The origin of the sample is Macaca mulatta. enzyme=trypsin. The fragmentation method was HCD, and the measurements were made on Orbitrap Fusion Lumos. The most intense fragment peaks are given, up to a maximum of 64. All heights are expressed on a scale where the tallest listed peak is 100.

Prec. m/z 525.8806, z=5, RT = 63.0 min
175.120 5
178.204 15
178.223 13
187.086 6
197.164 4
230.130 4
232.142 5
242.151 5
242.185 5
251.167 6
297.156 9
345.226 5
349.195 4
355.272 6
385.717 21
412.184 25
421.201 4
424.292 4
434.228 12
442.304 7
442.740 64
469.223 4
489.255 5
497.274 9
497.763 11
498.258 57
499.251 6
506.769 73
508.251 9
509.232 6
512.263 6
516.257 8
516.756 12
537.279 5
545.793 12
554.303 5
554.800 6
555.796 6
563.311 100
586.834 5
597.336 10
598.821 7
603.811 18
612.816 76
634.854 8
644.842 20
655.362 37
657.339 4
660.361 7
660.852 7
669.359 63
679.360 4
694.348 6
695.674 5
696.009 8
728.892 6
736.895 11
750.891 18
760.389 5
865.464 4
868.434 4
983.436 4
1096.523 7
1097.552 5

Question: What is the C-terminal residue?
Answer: Arginine [R].

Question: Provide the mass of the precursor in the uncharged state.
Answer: 2624.367 Da, i.e. (m/z − 1.00728) × 5.

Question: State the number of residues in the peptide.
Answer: 23 residues.

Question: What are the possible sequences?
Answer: KLISVDTEHSNIYLQNGPDRIGR
Chance of being right: 0.99

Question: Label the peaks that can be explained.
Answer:
mz,ion
563.31,y10++
612.82,b11++
506.77,y9++
442.74,y8++
669.36,b12++
498.26,y9-NH3++
385.72,y7++
644.84,y11++
750.89,b13++
603.81,b11-H2O++
434.23,y8-NH3++
497.76,y9-H2O++
696.01,y18+++ isotope
442.30,b4+
251.17,y4++
355.27,b3+
555.80,b10++
554.80,y10-NH3++
554.30,y10-H2O++
175.12,y1+
232.14,y2+
695.67,y18+++
242.15,internal-LQ
242.19,b2+
345.23,y3+
657.34,y17+++
424.29,b4-H2O+

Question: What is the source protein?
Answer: Ceruloplasmin (CP, F7GFB4), residues 43 to 65 (not unique: other genes encoding it, 1).

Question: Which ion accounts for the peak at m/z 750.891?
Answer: What appears at m/z 750.891 is b13++, namely the first 13 residues (KLISVDTEHSNIY), charge 2+.

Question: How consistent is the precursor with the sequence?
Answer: Calculation gives m/z 525.8807, hence an error of -0.2 ppm.

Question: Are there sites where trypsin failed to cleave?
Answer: The chain stayed uncut after K1 and R20, which makes 2.